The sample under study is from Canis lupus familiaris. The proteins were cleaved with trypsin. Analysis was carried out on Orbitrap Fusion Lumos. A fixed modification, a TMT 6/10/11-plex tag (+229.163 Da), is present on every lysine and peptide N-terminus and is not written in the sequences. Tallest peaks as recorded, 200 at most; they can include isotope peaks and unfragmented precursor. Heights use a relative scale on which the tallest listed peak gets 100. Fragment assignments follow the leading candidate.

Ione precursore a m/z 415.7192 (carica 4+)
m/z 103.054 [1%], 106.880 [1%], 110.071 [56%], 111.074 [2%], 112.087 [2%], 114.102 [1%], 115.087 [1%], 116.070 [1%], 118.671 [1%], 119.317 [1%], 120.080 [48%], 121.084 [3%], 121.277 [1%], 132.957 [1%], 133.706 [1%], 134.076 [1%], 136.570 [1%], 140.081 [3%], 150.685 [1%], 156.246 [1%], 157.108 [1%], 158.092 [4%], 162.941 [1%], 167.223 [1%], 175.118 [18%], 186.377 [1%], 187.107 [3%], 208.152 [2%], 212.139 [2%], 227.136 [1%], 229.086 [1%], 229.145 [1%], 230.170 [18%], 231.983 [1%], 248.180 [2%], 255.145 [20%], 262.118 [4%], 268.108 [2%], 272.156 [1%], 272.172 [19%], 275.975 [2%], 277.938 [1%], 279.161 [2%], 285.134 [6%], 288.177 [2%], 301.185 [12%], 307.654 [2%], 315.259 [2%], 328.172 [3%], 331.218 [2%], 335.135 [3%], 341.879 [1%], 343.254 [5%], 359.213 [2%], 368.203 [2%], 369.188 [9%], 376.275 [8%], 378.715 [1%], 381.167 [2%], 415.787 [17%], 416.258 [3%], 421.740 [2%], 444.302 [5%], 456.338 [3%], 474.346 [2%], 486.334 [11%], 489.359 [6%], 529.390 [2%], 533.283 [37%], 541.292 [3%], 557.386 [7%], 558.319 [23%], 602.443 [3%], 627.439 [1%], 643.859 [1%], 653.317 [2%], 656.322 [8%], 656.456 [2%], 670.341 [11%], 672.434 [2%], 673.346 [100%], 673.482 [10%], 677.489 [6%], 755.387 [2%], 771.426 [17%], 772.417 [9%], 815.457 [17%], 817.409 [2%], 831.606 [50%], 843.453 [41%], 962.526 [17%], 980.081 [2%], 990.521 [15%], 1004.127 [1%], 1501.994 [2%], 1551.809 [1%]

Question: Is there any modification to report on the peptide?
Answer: Yes; deamidation on N3.

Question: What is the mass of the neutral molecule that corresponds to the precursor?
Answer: Evaluating 4 × (m/z − 1.00728) gives 1658.848 Da.

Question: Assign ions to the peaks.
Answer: 175.118 y(1); 272.172 y(2); 533.283 y(4); 670.341 y(5); 817.409 y(6); 558.319 b(3); 673.346 b(4); 772.417 b(5); 843.453 b(6); 990.521 b(7); 157.108 y(1)-H2O; 158.092 y(1)-NH3; 255.145 y(2)-NH3; 368.203 y(3)-H2O; 369.188 y(3)-NH3; 653.317 y(5)-NH3; 541.292 b(3)-NH3; 656.322 b(4)-NH3; 328.172 b(4)-H2O++; 755.387 b(5)-NH3; 815.457 a(6); 962.526 a(7); 262.118 internal-FN; 285.134 internal-FH; 110.071 imm. H; 112.087 imm. R-NH3; 120.080 imm. F; 230.170 intact tag; 111.074 imm. H iso1; 121.084 imm. F iso1

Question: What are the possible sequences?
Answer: RGN(+0.98)DVAFHFNPR
Estimated confidence: 98%

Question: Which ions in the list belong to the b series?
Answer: b3, b4, b5, b6 and b7.

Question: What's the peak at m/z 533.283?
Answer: For m/z 533.283, the assignment is y(4): the last 4 residues (FNPR), charge 1+.

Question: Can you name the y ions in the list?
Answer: y1, y2, y4, y5 and y6.

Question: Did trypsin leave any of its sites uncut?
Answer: Missed cleavages: 1; C-terminal to R1.